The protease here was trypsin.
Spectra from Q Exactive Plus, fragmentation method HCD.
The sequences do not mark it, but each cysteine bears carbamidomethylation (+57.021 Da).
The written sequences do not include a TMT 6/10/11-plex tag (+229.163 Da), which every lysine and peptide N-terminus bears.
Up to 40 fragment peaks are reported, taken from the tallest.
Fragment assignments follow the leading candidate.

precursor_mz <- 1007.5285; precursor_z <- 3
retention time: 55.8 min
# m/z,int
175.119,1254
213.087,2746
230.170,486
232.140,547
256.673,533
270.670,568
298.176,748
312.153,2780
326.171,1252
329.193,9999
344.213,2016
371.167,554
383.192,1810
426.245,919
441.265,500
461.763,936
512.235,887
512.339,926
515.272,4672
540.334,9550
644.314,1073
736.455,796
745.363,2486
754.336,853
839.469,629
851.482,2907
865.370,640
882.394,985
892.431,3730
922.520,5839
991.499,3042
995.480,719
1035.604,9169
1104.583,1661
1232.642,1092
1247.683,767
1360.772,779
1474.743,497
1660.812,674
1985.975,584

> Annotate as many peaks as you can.
175.119: y1 +R
232.140: y2 +G
329.193: y3 +P
515.272: y4 +W
644.314: y5 +E
745.363: y6 +T
892.431: y7 +F
991.499: y8 +V
1104.583: y9 +I
1232.642: y10 +Q
1474.743: y12 +NQ
1660.812: y14 +GE
1985.975: y17 +PDI
344.213: b1 +N
441.265: b2 +P
540.334: b3 +V
736.455: b5 +PV
851.482: b6 +D
922.520: b7 +A
1035.604: b8 +I
1247.683: b10 +PD
1360.772: b11 +I
512.339: a3
213.087: int(PD)
312.153: int(PVD)
326.171: int(IPD)
371.167: int(NQQ)
383.192: int(PVDA)
512.235: int(PDIGE)
230.170: tag ion

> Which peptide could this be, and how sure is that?
- NPVPVDAIPDIGENQQIVFTEWPGR	99%